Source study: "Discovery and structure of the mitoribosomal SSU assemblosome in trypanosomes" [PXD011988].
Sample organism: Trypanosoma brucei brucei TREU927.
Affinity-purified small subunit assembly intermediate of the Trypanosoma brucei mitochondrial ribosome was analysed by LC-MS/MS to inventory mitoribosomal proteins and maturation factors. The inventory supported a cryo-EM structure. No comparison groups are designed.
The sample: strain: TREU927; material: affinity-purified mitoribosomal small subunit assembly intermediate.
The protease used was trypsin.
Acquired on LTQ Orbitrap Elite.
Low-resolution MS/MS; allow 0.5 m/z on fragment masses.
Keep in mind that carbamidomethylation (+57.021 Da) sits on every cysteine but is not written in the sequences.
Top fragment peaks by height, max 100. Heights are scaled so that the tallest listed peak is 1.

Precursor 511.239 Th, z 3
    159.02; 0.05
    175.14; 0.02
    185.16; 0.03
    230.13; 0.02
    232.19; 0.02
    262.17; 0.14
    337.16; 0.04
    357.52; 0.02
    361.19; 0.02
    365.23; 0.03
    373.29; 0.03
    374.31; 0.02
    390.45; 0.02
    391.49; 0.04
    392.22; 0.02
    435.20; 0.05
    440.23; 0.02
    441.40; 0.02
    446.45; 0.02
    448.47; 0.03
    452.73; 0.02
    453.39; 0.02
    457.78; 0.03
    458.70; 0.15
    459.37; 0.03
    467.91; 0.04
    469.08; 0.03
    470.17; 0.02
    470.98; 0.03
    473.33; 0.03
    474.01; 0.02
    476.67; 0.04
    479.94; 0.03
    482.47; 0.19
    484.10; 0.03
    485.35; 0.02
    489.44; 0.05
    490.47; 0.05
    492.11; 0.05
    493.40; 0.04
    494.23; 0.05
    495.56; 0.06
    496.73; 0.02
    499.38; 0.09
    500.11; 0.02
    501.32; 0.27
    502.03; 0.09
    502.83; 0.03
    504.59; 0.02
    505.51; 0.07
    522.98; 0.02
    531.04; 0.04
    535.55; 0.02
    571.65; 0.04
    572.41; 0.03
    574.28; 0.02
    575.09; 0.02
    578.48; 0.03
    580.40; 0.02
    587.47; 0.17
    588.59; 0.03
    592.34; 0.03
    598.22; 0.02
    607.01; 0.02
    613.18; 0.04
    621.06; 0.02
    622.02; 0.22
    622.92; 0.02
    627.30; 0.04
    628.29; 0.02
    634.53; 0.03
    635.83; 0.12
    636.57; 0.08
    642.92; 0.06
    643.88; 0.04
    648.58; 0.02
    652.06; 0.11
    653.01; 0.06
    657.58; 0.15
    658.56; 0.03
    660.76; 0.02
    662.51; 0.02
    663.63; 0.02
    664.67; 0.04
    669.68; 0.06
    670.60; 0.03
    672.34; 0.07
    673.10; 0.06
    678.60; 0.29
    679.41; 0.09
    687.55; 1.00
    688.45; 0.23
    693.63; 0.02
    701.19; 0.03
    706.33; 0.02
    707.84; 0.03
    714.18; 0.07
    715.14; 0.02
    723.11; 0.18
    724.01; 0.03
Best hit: SDGDGGATAAGAAAAVGGR
ID confidence: 0.90
PTMs: none
Chemical formula: C59H98N22O26
Share of listed intensity explained: 6%
Bond coverage: 4 of 18
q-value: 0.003
Taxon: Trypanosoma brucei
Order taken from the database: D2-G11, A15-R19
Peaks accounted for:
y5 459.37
y8 672.34
y18(2+) 723.11
b13(2+) 502.03